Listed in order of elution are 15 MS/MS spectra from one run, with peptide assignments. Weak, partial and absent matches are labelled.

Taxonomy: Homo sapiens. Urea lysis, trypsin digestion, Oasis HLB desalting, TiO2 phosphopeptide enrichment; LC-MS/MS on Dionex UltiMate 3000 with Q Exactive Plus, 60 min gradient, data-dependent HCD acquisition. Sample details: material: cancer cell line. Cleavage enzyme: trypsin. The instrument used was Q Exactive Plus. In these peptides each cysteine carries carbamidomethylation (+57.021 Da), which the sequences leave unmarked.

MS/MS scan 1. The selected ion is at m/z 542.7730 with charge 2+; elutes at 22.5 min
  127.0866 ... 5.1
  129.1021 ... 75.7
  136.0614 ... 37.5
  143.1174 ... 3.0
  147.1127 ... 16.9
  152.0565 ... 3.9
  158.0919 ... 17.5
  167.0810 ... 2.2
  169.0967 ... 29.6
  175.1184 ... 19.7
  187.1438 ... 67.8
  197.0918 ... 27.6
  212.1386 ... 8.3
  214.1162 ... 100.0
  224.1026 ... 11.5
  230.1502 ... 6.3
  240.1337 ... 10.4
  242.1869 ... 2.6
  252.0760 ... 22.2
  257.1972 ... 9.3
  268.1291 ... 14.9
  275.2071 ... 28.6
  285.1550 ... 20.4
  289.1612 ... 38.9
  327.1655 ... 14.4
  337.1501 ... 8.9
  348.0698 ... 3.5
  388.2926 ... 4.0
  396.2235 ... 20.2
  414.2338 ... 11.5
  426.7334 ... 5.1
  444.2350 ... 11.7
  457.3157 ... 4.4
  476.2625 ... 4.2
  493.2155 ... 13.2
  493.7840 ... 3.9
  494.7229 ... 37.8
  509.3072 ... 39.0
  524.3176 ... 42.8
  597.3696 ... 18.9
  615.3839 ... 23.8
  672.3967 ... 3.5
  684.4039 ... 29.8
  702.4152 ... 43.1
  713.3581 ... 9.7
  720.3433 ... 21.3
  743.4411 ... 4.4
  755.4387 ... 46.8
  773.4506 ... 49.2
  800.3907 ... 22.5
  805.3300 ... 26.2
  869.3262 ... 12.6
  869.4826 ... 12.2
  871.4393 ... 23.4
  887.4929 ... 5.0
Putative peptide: VNASASS(+79.97)LKK (75%) / VNASAS(+79.97)SLKK (25%)
Fragment assignments, assuming the first:
- 147.11: y1
- 275.21: y2
- 388.29: y3
- 713.36: y6
- 800.39: y7
- 214.12: b2
- 285.16: b3
- 129.10: y1-H2O
- 257.20: y2-H2O
- 457.32: y4-H3PO4
- 615.38: y6-H3PO4
- 702.42: y7-H3PO4
- 773.45: y8-H3PO4
- 887.49: y9-H3PO4
- 197.09: b2-NH3
- 268.13: b3-NH3
- 493.78: parent-H3PO4++

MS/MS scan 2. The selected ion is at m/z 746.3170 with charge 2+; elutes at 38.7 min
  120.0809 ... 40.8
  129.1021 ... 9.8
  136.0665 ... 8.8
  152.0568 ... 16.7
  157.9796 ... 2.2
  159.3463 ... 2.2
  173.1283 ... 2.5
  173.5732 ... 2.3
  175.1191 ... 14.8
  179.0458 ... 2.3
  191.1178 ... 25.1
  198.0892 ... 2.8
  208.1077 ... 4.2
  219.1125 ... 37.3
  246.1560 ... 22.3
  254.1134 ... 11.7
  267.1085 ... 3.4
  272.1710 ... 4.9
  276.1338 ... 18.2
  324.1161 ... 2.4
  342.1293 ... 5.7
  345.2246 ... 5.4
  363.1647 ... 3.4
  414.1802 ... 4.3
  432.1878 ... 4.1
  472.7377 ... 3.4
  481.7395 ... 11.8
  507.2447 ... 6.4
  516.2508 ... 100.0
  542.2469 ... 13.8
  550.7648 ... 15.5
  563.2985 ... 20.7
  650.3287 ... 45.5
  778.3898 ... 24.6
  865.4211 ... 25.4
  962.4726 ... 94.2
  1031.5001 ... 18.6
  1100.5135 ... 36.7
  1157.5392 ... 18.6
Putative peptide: FAGSS(+79.97)PSQSSMVAR (99%)
Fragment assignments:
- 175.12: y1
- 246.16: y2
- 345.22: y3
- 563.30: y5
- 650.33: y6
- 778.39: y7
- 865.42: y8
- 962.47: y9
- 481.74: y9++
- 219.11: b2
- 276.13: b3
- 363.16: b4
- 472.74: y9-H2O++
- 1031.50: y10-H3PO4
- 516.25: y10-H3PO4++
- 432.19: b5-H3PO4
- 191.12: a2
- 120.08: Imm-F

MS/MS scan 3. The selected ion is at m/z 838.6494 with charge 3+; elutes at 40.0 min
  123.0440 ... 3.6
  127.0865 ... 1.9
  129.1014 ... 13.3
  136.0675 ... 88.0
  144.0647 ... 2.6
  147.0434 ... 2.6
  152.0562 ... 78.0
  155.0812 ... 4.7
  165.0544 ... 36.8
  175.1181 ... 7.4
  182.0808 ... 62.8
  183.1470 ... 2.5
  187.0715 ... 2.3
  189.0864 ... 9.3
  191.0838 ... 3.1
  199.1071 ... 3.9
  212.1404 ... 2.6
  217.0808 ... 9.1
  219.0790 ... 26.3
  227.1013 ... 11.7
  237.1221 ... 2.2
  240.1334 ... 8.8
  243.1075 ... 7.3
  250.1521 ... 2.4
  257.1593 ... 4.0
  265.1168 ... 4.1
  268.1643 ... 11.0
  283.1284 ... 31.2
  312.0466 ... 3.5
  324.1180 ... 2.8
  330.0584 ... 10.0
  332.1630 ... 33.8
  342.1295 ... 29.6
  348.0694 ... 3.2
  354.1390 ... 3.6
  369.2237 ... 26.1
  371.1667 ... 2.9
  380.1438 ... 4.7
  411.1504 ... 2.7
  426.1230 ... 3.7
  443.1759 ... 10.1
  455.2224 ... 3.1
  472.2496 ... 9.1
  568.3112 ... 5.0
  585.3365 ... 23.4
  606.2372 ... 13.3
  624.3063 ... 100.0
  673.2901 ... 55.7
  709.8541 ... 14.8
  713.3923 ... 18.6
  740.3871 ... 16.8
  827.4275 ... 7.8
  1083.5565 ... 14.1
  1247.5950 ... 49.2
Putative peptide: KQSQIQNQQGEDS(+79.97)GS(+79.97)DPEDTY (85%)
Fragment assignments:
- 182.08: y1
- 283.13: y2
- 257.16: b2
- 472.25: b4
- 585.34: b5
- 713.39: b6
- 827.43: b7
- 1083.56: b9
- 265.12: y2-H2O
- 380.14: y3-H2O
- 606.24: y5-H2O
- 240.13: b2-NH3
- 455.22: b4-NH3
- 568.31: b5-NH3
- 324.12: internal-DPE-H2O
- 342.13: internal-DPE
- 371.17: internal-QNQ
- 443.18: internal-PEDT

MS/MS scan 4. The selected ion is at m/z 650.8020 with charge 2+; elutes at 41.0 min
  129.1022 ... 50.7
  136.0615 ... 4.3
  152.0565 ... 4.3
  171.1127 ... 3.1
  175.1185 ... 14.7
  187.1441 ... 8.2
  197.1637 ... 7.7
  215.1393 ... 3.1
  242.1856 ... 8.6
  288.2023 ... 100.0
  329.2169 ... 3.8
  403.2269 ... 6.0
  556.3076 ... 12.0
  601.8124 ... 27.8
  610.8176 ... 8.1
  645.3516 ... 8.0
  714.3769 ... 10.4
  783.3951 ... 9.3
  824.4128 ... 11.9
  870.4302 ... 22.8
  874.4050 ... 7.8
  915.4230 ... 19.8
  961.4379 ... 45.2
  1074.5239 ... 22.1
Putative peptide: KLSCS(+79.97)LEDLR (99%)
Fragment assignments:
- 175.12: y1
- 288.20: y2
- 403.23: y3
- 645.35: y5
- 242.19: b2
- 329.22: b3
- 714.38: y6-H3PO4
- 874.41: y7-H3PO4
- 961.44: y8-H3PO4
- 1074.52: y9-H3PO4
- 915.42: b8-H3PO4
- 601.81: parent-H3PO4++

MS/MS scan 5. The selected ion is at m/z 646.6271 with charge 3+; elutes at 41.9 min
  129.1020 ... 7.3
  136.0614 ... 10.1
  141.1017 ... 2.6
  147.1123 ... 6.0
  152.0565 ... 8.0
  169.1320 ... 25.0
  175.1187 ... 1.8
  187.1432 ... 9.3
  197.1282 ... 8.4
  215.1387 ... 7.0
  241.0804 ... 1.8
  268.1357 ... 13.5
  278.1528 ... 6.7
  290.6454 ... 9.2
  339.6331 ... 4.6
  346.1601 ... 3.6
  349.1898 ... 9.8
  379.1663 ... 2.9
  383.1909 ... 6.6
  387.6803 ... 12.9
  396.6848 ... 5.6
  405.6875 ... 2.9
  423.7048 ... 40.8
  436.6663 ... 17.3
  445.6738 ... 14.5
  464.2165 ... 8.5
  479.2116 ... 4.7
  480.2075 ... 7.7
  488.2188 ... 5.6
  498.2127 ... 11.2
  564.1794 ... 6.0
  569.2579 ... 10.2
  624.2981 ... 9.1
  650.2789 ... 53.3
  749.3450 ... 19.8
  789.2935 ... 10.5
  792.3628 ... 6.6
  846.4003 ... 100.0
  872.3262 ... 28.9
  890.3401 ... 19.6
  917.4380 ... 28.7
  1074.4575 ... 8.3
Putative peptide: EERS(+79.97)PQTLAPVGEDAMK (98%)
Fragment assignments:
- 147.11: y1
- 278.15: y2
- 349.19: y3
- 464.22: y4
- 650.28: y6
- 749.35: y7
- 846.40: y8
- 423.70: y8++
- 917.44: y9
- 129.10: y1-H2O
- 241.08: b2-H2O
- 564.18: b4-H2O
- 789.29: b6-H2O
- 890.34: b7-H2O
- 405.69: b7-H3PO4++
- 445.67: b7-H2O++
- 1074.46: b9-H2O
- 169.13: internal-PV-CO
- 187.14: internal-TL-CO
- 197.13: internal-PV
- 215.14: internal-TL
- 383.19: internal-PVGE
- 569.26: internal-PVGEDA

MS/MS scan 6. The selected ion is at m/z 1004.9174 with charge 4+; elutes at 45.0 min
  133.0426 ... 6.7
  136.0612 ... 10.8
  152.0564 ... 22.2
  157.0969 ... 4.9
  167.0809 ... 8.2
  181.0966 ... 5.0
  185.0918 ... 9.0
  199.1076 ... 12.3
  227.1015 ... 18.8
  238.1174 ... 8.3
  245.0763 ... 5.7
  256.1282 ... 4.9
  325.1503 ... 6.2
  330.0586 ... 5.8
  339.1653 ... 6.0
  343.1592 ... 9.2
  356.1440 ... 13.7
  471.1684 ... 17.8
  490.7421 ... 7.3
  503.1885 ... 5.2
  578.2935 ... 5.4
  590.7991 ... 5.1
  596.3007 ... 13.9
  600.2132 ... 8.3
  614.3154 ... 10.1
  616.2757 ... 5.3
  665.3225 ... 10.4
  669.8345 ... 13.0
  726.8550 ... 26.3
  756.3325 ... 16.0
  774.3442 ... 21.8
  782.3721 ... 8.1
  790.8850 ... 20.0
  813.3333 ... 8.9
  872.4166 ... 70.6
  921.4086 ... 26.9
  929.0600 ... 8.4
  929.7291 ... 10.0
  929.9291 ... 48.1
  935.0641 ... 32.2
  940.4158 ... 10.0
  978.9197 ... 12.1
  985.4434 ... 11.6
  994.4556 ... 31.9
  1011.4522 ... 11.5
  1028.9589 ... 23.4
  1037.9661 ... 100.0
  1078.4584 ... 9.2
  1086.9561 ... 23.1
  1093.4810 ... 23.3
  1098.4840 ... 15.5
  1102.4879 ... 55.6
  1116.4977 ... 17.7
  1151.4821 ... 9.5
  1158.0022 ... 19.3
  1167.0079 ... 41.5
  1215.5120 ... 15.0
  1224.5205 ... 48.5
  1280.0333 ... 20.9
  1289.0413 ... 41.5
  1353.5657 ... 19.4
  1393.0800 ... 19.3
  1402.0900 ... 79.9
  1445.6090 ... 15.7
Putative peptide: TGPTSGLCPSASPEEDEESEDYQNSASIHQWRES(+79.97)R (95%)
Fragment assignments:
- 813.33: y5
- 1078.46: y7
- 921.41: y14++
- 978.92: y15++
- 1086.96: y17++
- 1151.48: y18++
- 256.13: b3
- 614.32: b7
- 774.34: b8
- 1116.50: b12
- 490.74: y7-H3PO4++
- 590.80: y9-H3PO4++
- 669.83: y11-H3PO4++
- 726.86: y12-H3PO4++
- 790.89: y13-H3PO4++
- 872.42: y14-H3PO4++
- 929.93: y15-H3PO4++
- 994.46: y16-H3PO4++
- 1037.97: y17-H3PO4++
- 1102.49: y18-H3PO4++
- 1167.01: y19-H3PO4++
- 1224.52: y20-H3PO4++
- 1289.04: y21-H3PO4++
- 1353.57: y22-H3PO4++
- 1402.09: y23-H3PO4++
- 1445.61: y24-H3PO4++
- 238.12: b3-H2O
- 339.17: b4-H2O
- 596.30: b7-H2O
- 756.33: b8-H2O
- 940.42: b10-H2O
- 1011.45: b11-H2O
- 1098.48: b12-H2O
- 157.10: internal-PS-CO
- 167.08: internal-PS-H2O
- 181.10: internal-PT-H2O
- 185.09: internal-PS
- 199.11: internal-PT
- 227.10: internal-PE
- 245.08: internal-ED
- 343.16: internal-GPTS
- 356.14: internal-PEE
- 471.17: internal-PEED
- 600.21: internal-PEEDE
- 616.28: internal-PTSGLC
- 133.04: Imm-C(cam)

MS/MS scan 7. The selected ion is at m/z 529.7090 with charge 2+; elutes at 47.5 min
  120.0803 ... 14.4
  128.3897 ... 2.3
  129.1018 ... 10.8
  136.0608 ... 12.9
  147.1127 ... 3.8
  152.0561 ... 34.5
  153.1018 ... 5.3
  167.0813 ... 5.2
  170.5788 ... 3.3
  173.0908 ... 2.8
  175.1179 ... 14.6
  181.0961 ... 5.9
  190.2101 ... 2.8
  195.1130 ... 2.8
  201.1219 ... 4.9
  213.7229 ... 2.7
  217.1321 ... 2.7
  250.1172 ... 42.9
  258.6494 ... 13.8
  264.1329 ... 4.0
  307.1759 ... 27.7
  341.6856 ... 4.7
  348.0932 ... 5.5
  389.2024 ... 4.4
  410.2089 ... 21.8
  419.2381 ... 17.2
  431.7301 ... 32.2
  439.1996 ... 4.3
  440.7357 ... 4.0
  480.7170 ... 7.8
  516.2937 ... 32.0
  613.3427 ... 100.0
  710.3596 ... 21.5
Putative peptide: T(+79.97)PS(+79.97)PPPFR (99%)
Fragment assignments:
- 175.12: y1
- 419.24: y3
- 516.29: y4
- 258.65: y4++
- 613.34: y5
- 307.18: y5++
- 439.20: y7++
- 341.69: y6-H3PO4++
- 181.10: b2-H3PO4
- 348.09: b3-H3PO4
- 480.72: parent-H3PO4++
- 195.11: internal-PP
- 120.08: Imm-F

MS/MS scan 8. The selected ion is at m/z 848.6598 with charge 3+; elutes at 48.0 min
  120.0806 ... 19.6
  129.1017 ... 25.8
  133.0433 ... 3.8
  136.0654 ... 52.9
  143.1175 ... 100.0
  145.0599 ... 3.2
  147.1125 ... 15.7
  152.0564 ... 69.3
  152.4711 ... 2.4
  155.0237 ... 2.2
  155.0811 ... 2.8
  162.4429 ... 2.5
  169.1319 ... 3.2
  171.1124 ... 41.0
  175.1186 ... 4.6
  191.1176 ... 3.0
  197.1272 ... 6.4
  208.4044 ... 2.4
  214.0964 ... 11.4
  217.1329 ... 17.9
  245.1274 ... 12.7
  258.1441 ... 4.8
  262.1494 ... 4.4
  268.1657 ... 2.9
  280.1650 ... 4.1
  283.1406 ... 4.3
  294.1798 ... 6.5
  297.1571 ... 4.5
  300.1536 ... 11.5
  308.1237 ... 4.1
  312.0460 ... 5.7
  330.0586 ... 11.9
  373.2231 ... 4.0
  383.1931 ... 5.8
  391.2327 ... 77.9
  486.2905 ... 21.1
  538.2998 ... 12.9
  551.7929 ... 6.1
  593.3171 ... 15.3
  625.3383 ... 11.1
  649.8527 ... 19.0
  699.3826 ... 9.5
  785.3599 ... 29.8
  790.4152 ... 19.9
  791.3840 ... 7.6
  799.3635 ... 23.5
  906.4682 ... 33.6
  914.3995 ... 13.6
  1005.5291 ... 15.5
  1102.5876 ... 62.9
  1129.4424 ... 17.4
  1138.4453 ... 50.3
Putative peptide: AVSGYQSHDDSSDNS(+79.97)ECSFPFK (25%) / AVSGYQSHDDS(+79.97)SDNSECSFPFK (25%) / AVSGYQS(+79.97)HDDSSDNSECSFPFK (20%) / AVSGYQSHDDSS(+79.97)DNSECSFPFK (20%)
Fragment assignments, assuming the first:
- 147.11: y1
- 294.18: y2
- 391.23: y3
- 538.30: y4
- 625.34: y5
- 785.36: y6
- 914.40: y7
- 171.11: b2
- 258.14: b3
- 129.10: y1-H2O
- 373.22: y3-H2O
- 1138.45: y20-H3PO4++
- 297.16: b4-H2O
- 1129.44: b11-H2O
- 143.12: a2
- 145.06: internal-SG
- 217.13: internal-FP-CO
- 245.13: internal-FP
- 308.12: internal-SGY
- 120.08: Imm-F
- 133.04: Imm-C(cam)

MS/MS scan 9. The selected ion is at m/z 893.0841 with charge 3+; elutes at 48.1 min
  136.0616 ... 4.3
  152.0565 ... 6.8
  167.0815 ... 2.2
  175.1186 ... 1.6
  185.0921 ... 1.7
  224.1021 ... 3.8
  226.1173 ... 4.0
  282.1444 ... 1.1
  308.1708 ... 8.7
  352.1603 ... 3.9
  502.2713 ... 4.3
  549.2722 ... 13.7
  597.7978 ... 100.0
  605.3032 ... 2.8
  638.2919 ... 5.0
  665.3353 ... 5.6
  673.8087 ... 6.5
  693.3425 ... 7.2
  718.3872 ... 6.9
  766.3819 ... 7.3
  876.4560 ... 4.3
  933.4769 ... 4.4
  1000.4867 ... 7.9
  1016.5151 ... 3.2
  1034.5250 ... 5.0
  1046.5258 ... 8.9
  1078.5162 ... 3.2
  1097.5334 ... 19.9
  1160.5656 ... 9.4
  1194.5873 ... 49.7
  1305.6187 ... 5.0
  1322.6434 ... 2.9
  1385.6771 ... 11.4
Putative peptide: LGHPEALSAGTGS(+79.97)PQPPSFTYAQQR (95%)
Fragment assignments:
- 175.12: y1
- 502.27: y4
- 665.34: y5
- 766.38: y6
- 1000.49: y8
- 1097.53: y9
- 549.27: y9++
- 1194.59: y10
- 597.80: y10++
- 1322.64: y11
- 308.17: b3
- 605.30: b6
- 718.39: b7
- 876.46: b9
- 933.48: b10
- 1034.53: b11
- 1305.62: y11-NH3
- 1016.52: b11-H2O
- 1160.57: b13-H3PO4
- 1385.68: b15-H3PO4
- 693.34: b15-H3PO4++
- 167.08: internal-PS-H2O
- 185.09: internal-PS
- 226.12: internal-PQ
- 282.14: internal-PPS

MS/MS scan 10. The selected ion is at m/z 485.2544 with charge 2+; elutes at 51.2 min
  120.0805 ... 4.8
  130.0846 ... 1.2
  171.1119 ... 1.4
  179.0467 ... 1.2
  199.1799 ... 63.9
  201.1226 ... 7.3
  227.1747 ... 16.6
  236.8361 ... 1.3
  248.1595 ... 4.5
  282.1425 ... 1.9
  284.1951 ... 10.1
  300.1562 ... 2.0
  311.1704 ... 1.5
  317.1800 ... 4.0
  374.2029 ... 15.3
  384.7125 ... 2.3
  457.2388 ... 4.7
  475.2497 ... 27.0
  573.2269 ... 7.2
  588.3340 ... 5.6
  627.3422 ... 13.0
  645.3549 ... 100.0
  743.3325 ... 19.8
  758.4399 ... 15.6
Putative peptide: LLGLTGS(+79.97)TK (95%)
Fragment assignments:
- 248.16: y2
- 573.23: y5
- 743.33: y7
- 227.17: b2
- 284.20: b3
- 130.08: y1-NH3
- 317.18: y3-H3PO4
- 374.20: y4-H3PO4
- 475.25: y5-H3PO4
- 588.33: y6-H3PO4
- 645.35: y7-H3PO4
- 758.44: y8-H3PO4
- 199.18: a2
- 171.11: internal-LG

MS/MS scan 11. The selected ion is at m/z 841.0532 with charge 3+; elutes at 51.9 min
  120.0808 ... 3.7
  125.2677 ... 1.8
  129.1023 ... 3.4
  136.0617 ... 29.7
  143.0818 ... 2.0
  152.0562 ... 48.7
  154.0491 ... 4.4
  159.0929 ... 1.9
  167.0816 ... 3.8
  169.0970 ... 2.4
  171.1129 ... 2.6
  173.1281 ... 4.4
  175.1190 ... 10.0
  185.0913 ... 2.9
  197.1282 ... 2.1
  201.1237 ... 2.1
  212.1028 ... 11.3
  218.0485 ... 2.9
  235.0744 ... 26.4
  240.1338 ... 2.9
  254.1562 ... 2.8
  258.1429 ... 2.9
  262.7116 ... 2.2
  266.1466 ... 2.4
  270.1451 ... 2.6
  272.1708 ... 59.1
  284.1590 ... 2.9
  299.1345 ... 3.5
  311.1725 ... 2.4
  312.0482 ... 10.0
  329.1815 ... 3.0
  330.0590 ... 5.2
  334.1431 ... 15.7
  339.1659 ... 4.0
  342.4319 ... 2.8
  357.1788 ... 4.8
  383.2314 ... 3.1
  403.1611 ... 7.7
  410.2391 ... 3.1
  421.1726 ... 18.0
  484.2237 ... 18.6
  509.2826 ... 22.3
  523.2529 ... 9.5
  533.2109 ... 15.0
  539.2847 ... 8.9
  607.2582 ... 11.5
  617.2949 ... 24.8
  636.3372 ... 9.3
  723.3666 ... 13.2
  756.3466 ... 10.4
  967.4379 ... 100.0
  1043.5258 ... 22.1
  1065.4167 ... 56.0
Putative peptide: SM(+15.99)VSPVPSPTGTISVPNSCPAS(+79.97)PR (90%)
Fragment assignments:
- 175.12: y1
- 272.17: y2
- 607.26: y5
- 1065.42: y9
- 533.21: y9++
- 235.07: b2
- 334.14: b3
- 421.17: b4
- 617.29: b6
- 509.28: y5-H3PO4
- 756.35: y7-H3PO4
- 967.44: y9-H3PO4
- 484.22: y9-H3PO4++
- 270.15: b3-CH4SO
- 357.18: b4-CH4SO
- 403.16: b4-H2O
- 167.08: internal-SP-H2O
- 169.10: internal-PA
- 173.13: internal-IS-CO
- 185.09: internal-SP
- 197.13: internal-PV
- 201.12: internal-IS
- 212.10: internal-PN
- 284.16: internal-VSP
- 299.13: internal-PNS
- 311.17: internal-VPN

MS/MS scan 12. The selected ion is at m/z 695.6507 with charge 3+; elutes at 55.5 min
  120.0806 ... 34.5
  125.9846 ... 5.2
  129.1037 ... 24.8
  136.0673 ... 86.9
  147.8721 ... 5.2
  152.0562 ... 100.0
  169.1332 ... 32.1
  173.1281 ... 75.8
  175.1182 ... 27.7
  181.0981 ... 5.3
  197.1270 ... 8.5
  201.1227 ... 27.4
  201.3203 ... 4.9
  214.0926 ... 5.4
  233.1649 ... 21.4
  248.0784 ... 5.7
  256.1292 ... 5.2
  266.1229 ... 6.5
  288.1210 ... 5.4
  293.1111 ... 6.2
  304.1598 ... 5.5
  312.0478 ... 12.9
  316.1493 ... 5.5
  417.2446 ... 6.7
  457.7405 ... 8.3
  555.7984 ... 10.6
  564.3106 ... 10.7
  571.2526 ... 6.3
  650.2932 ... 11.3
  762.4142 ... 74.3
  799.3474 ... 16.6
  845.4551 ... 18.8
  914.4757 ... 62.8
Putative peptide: TVDSQGPTPVCT(+79.97)PTFLER (98%)
Fragment assignments:
- 175.12: y1
- 304.16: y2
- 417.24: y3
- 564.31: y4
- 762.41: y6
- 650.29: y10++
- 201.12: b2
- 316.15: b3
- 845.46: y7-H3PO4
- 173.13: a2
- 169.13: internal-PV-CO
- 197.13: internal-PV
- 256.13: internal-GPT
- 120.08: Imm-F

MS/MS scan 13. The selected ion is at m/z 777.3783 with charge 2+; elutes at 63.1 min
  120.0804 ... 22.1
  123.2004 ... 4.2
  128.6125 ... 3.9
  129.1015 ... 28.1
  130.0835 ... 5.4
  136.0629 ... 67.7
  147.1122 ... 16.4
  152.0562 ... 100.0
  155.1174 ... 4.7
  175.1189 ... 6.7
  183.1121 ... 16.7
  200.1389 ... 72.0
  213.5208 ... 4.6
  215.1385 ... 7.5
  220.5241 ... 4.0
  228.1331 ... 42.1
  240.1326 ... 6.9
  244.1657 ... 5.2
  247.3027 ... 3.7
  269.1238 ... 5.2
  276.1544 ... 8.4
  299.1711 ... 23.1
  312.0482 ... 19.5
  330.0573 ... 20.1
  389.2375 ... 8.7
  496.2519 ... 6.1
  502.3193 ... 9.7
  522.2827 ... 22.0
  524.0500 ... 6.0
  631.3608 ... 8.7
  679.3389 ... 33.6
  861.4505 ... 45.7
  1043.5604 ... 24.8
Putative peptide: NLANT(+79.97)VTEEILEK (98%)
Fragment assignments:
- 147.11: y1
- 276.15: y2
- 389.24: y3
- 502.32: y4
- 631.36: y5
- 861.45: y7
- 228.13: b2
- 299.17: b3
- 129.10: y1-H2O
- 1043.56: y9-H3PO4
- 522.28: y9-H3PO4++
- 496.25: b5-H3PO4
- 200.14: a2

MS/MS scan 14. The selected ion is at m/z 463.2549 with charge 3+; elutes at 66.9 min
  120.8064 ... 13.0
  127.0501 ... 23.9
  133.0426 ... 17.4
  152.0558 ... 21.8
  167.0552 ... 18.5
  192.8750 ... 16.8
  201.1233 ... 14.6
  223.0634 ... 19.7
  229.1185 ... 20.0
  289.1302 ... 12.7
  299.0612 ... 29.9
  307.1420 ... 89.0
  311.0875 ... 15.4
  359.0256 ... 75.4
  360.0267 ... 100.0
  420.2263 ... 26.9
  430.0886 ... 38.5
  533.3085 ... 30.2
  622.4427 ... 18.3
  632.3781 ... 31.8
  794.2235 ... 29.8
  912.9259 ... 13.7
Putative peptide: GDLDLELVLLCK (90%)
Fragment assignments:
- 307.14: y2
- 420.23: y3
- 533.31: y4
- 632.38: y5
- 289.13: y2-H2O
- 133.04: Imm-C(cam)

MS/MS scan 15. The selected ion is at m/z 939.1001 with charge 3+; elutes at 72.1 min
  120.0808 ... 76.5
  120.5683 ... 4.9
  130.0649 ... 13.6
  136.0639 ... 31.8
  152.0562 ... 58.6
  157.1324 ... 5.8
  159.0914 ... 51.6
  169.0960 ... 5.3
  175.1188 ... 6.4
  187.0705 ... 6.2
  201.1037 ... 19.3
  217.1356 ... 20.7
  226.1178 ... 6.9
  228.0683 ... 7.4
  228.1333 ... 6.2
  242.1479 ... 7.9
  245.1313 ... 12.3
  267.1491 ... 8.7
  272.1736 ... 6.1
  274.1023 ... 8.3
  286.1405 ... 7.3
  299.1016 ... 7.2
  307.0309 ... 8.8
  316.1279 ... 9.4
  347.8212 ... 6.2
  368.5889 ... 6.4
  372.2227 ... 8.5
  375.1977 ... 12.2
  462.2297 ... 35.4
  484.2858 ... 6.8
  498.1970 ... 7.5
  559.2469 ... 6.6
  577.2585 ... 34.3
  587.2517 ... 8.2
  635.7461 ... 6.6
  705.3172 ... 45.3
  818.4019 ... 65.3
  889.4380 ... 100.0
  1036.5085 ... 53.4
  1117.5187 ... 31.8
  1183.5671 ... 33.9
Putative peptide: MLSEGSVGEVQWEAEFFALQDSNNK (90%)
Fragment assignments:
- 375.20: y3
- 462.23: y4
- 577.26: y5
- 705.32: y6
- 818.40: y7
- 889.44: y8
- 1036.51: y9
- 1183.57: y10
- 245.13: b2
- 1117.52: b11
- 559.25: y5-H2O
- 587.25: b6-H2O
- 217.14: a2
- 187.07: internal-EG
- 228.13: internal-VQ
- 242.15: internal-LQ
- 274.10: internal-SEG
- 286.14: internal-VGE
- 316.13: internal-WE
- 120.08: Imm-F
- 159.09: Imm-W